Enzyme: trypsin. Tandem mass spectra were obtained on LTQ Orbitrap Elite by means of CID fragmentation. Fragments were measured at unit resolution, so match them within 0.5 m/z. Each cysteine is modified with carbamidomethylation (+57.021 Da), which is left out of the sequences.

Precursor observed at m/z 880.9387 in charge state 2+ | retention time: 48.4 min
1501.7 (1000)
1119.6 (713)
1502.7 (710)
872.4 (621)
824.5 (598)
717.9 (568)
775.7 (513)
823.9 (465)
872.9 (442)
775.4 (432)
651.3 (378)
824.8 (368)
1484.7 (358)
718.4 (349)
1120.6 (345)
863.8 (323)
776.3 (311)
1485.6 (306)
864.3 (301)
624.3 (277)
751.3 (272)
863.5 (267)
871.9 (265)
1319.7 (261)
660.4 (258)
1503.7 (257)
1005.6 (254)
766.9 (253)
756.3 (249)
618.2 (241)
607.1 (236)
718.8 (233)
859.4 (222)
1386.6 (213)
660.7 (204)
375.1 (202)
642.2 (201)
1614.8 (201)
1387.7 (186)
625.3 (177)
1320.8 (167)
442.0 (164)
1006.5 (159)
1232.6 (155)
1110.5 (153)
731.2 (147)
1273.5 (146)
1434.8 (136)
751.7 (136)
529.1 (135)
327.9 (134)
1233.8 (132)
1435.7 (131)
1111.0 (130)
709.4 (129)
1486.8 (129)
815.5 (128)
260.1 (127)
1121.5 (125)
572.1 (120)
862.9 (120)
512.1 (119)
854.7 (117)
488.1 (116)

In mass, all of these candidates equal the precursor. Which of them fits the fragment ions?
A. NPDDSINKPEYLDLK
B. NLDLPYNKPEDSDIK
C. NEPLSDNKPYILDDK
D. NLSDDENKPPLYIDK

A - NPDDSINKPEYLDLK. Matched b and y ions stand at 23 for A, 9 for B, 3 for C and 7 for D.

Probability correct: 99%
Annotated peaks: 260.1 is y2; 375.1 is y3; 442.0 is b4; 488.1 is y4; 512.1 is b5-NH3; 529.1 is b5; 624.3 is b6-H2O; 642.2 is b6; 651.3 is y5; 660.4 is y11(2+); 717.9 is y12(2+); 751.3 is b13(2+); 756.3 is b7; 775.7 is y13(2+); 823.9 is y14(2+); 859.4 is y7-H2O; 872.4 is prec-H2O(2+); 872.9 is prec-NH3(2+); 1005.6 is y8; 1006.5 is y8+i; 1110.5 is b10; 1119.6 is y9; 1120.6 is y9+i; 1232.6 is y10; 1233.8 is y10+i; 1273.5 is b11; 1319.7 is y11; 1320.8 is y11+i; 1386.6 is b12; 1387.7 is b12+i; 1434.8 is y12; 1435.7 is y12+i; 1501.7 is b13; 1502.7 is b13+i; 1614.8 is b14